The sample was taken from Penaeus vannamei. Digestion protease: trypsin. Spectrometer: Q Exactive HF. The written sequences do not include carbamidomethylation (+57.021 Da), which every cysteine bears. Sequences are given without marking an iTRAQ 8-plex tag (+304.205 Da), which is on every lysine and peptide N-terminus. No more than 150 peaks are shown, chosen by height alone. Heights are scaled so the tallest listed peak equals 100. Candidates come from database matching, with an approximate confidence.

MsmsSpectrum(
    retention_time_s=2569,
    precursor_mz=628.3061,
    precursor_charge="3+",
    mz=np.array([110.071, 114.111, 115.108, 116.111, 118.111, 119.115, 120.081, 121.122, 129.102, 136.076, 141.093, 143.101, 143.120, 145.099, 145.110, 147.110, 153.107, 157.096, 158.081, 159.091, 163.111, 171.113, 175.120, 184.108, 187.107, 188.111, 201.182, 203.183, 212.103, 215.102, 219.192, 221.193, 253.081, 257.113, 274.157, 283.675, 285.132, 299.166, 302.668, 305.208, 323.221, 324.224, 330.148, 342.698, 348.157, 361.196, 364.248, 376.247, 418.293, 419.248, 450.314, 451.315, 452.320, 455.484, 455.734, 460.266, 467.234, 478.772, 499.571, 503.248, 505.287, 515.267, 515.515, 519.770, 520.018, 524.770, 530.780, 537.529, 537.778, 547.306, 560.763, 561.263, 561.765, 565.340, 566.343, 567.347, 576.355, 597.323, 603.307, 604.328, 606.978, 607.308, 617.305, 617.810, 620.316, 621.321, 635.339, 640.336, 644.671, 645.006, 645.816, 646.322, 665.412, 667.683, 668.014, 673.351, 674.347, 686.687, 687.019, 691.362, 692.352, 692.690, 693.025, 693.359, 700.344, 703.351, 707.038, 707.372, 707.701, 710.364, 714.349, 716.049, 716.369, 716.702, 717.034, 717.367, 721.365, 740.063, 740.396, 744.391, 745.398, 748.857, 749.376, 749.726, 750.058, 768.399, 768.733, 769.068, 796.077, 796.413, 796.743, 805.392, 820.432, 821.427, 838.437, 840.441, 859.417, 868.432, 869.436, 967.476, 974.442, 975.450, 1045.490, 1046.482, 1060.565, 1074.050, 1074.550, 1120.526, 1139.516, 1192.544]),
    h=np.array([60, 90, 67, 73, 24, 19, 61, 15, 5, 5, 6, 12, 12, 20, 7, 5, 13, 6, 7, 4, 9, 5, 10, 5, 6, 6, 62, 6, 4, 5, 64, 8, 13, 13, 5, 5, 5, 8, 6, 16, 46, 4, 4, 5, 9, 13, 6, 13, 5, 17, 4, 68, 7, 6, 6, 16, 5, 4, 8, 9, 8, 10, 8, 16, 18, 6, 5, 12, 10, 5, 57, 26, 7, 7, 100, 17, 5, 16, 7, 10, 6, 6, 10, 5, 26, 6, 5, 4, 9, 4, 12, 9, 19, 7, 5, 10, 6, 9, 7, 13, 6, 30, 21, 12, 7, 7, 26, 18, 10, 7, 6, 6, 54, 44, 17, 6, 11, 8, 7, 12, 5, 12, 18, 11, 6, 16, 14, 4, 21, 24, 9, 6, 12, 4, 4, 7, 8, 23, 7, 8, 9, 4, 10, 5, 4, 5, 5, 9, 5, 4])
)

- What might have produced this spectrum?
  NQGSFADDFHVWR
Confidence: very strong
Alternatives: none

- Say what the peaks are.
  immonium H (110.071) | reporter (114.111) | reporter (115.108) | reporter (116.111) | reporter (118.111) | reporter (119.115) | reporter (121.122) | immonium W (159.091) | y1 (175.120) | y4++ (299.166) | whole tag (305.208) | y2 (361.196) | b1 (419.248) | y3 (460.266) | b2 (547.306) | y4 (597.323) | b3 (604.328) | b4-H2O (673.351) | b4 (691.362) | y5 (744.391) | y5 13C (745.398) | b5-H2O (820.432) | b5 (838.437) | y6 (859.417) | y7 (974.442) | y7 13C (975.450) | y8 (1045.490) | b8 (1139.516) | y9 (1192.544)